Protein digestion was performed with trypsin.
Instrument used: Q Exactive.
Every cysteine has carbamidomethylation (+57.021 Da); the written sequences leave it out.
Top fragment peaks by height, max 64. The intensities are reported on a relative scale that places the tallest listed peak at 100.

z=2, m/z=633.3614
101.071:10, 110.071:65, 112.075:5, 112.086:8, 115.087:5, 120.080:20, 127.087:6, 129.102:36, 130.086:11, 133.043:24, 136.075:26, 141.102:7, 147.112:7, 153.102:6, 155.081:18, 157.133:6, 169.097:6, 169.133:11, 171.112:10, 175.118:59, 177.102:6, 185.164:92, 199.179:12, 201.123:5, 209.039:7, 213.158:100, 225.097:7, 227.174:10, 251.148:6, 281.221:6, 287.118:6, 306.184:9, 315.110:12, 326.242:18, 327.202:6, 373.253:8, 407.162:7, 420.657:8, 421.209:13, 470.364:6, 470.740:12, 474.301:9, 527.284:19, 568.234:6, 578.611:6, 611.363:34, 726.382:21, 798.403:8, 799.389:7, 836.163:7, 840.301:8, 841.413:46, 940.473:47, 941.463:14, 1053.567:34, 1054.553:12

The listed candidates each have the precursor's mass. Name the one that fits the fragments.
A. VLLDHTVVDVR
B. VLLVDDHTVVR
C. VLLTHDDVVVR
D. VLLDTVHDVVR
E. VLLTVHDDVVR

B (VLLVDDHTVVR). In terms of matched b and y ions, the counts are 7 for A, 14 for B, 8 for C, 8 for D and 8 for E.

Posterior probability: 0.99
Ions assigned:
213.158: b2
185.164: a2
110.071: immonium H
175.118: y1
940.473: y8
841.413: y7
1053.567: y9
611.363: y5
726.382: y6
527.284: y9^2
326.242: b3
421.209: y7^2
199.179: int. LL-28
470.740: y8^2
227.174: int. LL
306.184: y5^2
474.301: y4
112.086: immonium R-17
373.253: y3
201.123: int. TV